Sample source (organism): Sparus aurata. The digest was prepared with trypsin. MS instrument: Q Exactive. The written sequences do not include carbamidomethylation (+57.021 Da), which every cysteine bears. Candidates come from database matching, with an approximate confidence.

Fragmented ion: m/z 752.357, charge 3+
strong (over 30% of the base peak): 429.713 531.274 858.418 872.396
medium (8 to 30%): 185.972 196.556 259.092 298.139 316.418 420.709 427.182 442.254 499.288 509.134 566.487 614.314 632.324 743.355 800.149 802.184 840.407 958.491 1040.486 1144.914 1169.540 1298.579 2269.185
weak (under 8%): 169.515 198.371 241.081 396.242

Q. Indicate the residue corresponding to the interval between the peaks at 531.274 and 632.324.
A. A difference of 101.050 is observed; it matches threonine (T), residue mass 101.048.

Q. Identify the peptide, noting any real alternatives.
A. KAEAVDEEPAEEVPETPASEK
ID confidence: almost certain

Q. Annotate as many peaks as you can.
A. y5 = 531.274 | y6 = 632.324 | y8 = 858.418 | y8^2 = 429.713 | b5 = 499.288 | b6 = 614.314 | b7 = 743.355 | b8 = 872.396 | b10 = 1040.486 | b11 = 1169.540 | b12 = 1298.579 | y8-H2O = 840.407 | y8-H2O^2 = 420.709 | internal EE-H2O = 241.081 | internal EE = 259.092 | internal EPA = 298.139 | internal EEPA = 427.182

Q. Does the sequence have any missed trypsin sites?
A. The chain stayed uncut after K1, which makes 1.

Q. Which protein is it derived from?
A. Nucleolar protein 56 (NOP56, A0A671U415), residues 520 to 540.

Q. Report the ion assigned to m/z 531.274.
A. The ion y5 gives the peak at m/z 531.274; it corresponds to the last 5 residues (PASEK), charge 1+.

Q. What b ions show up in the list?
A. b5, b6, b7, b8, b10, b11 and b12.